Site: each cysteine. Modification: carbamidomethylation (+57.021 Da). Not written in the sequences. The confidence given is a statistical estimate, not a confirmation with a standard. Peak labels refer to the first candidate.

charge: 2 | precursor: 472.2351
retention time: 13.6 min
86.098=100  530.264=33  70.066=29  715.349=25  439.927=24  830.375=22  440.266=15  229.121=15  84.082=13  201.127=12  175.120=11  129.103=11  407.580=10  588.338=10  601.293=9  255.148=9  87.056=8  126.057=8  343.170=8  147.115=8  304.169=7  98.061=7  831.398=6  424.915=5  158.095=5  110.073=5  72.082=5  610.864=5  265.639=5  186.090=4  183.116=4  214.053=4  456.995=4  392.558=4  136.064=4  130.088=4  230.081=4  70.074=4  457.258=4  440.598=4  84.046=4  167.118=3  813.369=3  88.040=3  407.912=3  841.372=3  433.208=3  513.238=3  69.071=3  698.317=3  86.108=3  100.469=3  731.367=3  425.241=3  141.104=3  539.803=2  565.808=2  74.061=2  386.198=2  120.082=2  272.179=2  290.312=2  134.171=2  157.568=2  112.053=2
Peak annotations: y1+ +R (175.12), y2+ +E (304.17), y3+ +E (433.21), y4+ +P (530.26), y4++ (265.64), y5+ +A (601.29), y6+ +N (715.35), y7+ +D (830.38), b2+ +ID (229.12), b3+ +N (343.17), y1-NH3+ (158.10), y4-NH3+ (513.24), y6-NH3+ (698.32), a2+ (201.13), internal NA (186.09), internal DN (230.08), imm P (70.07), imm E-H2O (84.05), imm L/I (86.10), imm N (87.06), imm D (88.04)
Matches:
#1 IDNAPEER | 99%
Chemical formula: C38H62N12O16
Error: +15.9 ppm
Species: Homo sapiens
Measured neutral mass: 942.456 Da
Cleavage: one end was not made by the enzyme
Stretches of unproven order: none

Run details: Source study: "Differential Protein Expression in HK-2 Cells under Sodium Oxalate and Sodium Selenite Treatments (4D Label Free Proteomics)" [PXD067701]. Sampled organism(s): Homo sapiens. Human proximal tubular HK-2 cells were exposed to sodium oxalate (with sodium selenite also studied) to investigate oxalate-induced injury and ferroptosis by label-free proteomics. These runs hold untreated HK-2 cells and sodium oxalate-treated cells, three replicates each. Experimental condition: strain: HK-2; material: cells; treatment: sodium oxalate. Digestion: trypsin. MS instrument: Q Exactive | fragmentation: HCD.